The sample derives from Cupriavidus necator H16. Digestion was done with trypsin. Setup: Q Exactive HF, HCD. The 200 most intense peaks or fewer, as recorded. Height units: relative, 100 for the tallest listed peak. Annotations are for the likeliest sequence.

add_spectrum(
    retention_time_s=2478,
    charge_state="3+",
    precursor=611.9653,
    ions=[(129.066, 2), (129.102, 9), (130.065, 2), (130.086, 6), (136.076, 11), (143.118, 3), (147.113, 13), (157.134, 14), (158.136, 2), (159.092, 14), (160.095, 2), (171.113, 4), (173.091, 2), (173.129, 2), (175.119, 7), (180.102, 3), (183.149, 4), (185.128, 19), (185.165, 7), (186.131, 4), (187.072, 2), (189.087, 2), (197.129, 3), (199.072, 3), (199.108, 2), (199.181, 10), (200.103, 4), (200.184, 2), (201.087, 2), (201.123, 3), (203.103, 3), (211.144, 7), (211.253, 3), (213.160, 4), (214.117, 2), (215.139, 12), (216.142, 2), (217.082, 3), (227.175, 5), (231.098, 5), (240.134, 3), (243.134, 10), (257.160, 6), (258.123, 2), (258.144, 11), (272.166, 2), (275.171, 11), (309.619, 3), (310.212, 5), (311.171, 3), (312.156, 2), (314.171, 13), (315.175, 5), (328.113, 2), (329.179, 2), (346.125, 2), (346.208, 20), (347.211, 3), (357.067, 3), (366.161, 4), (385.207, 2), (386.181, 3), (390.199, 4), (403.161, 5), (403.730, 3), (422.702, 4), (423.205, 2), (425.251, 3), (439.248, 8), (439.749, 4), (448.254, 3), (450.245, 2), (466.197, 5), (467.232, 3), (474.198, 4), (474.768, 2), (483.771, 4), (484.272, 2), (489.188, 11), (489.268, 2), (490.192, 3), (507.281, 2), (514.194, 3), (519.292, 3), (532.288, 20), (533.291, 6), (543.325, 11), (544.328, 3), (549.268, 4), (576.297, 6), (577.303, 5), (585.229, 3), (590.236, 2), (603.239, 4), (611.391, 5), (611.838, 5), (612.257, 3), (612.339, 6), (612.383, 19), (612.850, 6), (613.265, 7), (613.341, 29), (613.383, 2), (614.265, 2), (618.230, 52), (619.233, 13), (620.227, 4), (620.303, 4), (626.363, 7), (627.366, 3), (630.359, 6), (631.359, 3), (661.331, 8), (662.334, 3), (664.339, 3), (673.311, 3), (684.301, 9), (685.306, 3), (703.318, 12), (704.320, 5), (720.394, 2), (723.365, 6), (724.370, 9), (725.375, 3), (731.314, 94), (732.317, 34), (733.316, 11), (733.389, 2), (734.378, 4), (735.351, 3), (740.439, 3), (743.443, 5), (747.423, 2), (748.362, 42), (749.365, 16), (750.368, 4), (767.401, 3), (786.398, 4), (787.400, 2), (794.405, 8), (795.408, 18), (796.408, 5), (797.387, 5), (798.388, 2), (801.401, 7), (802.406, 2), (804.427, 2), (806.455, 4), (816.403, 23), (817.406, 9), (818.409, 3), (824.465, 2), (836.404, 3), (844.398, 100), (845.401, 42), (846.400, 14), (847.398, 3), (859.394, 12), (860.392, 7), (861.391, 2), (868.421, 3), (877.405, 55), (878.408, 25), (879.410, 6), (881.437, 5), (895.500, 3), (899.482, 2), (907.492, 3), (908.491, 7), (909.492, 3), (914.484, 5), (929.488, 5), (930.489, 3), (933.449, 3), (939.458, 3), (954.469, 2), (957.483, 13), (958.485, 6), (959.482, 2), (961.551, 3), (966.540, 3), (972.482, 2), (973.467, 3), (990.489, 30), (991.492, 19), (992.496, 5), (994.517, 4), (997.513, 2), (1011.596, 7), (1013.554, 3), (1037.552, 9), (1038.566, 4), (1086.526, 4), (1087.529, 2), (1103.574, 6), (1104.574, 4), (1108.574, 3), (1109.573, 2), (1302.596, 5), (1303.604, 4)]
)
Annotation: y1-H2O 129.102; y1-NH3 130.086; y1 147.113; Imm-W 159.092; Imm-W isotope 160.095; internal ES-CO 189.087; internal ES-H2O 199.072; internal LL-CO 199.181; internal AQ 200.103; internal LL-CO isotope 200.184; internal EL-CO 215.139; internal EL-CO isotope 216.142; internal ES 217.082; internal LL 227.175; internal EL 243.134; y2-H2O 257.160; internal WA 258.123; y2-NH3 258.144; y2 275.171; b5++ 309.619; internal ESE-H2O 328.113; y3-NH3 329.179; internal ESE 346.125; y3 346.208; y3 isotope 347.211; b6++ 366.161; internal WAQ 386.181; internal SEW 403.161; b7++ 422.702; b7++ isotope 423.205; internal SEWA 474.198; b4 489.188; b4 isotope 490.192; y4 532.288; y4 isotope 533.291; a5 590.236; b5 618.230; b5 isotope 619.233; y5 661.331; y5 isotope 662.334; a6 703.318; a6 isotope 704.320; b6 731.314; b6 isotope 732.317; b6 2nd isotope 733.316; y6 748.362; y6 isotope 749.365; y6 2nd isotope 750.368; a7 816.403; a7 isotope 817.406; a7 2nd isotope 818.409; b7 844.398; b7 isotope 845.401; b7 2nd isotope 846.400; b7 3rd isotope 847.398; y7-H2O 859.394; y7-H2O isotope 860.392; y7-H2O 2nd isotope 861.391; y7 877.405; y7 isotope 878.408; y7 2nd isotope 879.410; a8 929.488; a8 isotope 930.489; b8 957.483; b8 isotope 958.485; b8 2nd isotope 959.482; y8-H2O 972.482; y8-NH3 973.467; y8 990.489; y8 isotope 991.492; y8 2nd isotope 992.496; b9 1086.526; b9 isotope 1087.529; y9 1103.574; y9 isotope 1104.574; b11 1302.596; b11 isotope 1303.604
Match: RGC[Carbamidomethyl]DELLIESEWAQK (99%)
Monoisotopic mass: 1832.8727 Da; Bonds covered: 11 of 14; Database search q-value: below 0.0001; Protein match: Tyrosine--tRNA ligase (tyrS, Q0KED1); Protein's organism: Cupriavidus necator; Measured neutral mass: 1832.874 Da; Order not shown by the fragments: R1-D4
Apparently also in the isolation window: RIINEPTAAALAFGM[Oxidation]DK [z=3] - y4 466.197; y5 613.265; b5 626.363; y6 684.301; y7 797.387; b7 824.465; y8 868.421; b8 895.500; y9 939.458; b9 966.540